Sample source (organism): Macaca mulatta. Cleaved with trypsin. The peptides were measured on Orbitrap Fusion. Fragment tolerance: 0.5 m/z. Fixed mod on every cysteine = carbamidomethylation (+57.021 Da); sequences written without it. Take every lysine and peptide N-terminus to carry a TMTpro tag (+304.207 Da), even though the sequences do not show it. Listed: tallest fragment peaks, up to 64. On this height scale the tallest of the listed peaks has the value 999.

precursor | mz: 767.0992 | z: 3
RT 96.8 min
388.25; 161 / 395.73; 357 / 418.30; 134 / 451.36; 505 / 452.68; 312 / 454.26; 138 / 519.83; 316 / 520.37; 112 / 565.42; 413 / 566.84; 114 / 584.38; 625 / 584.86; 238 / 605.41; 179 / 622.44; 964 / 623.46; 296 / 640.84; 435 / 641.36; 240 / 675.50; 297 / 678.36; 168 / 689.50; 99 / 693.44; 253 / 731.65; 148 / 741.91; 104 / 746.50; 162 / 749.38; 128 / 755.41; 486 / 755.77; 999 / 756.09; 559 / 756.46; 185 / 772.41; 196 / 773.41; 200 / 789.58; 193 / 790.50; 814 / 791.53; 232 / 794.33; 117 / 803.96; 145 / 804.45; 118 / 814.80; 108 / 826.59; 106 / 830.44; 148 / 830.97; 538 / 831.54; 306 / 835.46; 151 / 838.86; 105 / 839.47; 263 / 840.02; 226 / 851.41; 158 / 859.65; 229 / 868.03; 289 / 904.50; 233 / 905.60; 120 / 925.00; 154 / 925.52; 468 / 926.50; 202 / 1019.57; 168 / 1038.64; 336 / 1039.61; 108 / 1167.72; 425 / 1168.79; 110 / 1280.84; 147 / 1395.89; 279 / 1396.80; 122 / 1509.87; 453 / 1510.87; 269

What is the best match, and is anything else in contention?
ISGLSYLELDNPAGNK [almost certain]

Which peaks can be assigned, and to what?
y1 +K (451.36); y2 +N (565.42); y3 +G (622.44); y4 +A (693.44); y5 +P (790.50); y5^2 (395.73); y6 +N (904.50); y7 +D (1019.57); y8^2 +L (566.84); b1 +I (418.30); b4 +SGL (675.50); b7 +SYL (1038.64); b7^2 (519.83); b8 +E (1167.72); b8^2 (584.38); b9 +L (1280.84); b9^2 (640.84); b10 +D (1395.89); b11 +N (1509.87); b11^2 (755.77); b13^2 +PA (839.47); b14^2 +G (868.03); b15^2 +N (925.00); y3-17 (605.41); b10-18^2 (689.50); b11-18^2 (746.50); b12^2 or y12-18^2 (803.96); y3 13C (623.46); y5 13C (791.53); y6 13C (905.60); b7 13C (1039.61); b8 13C (1168.79); b10 13C (1396.80); b11 13C (1510.87)

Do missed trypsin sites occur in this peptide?
No.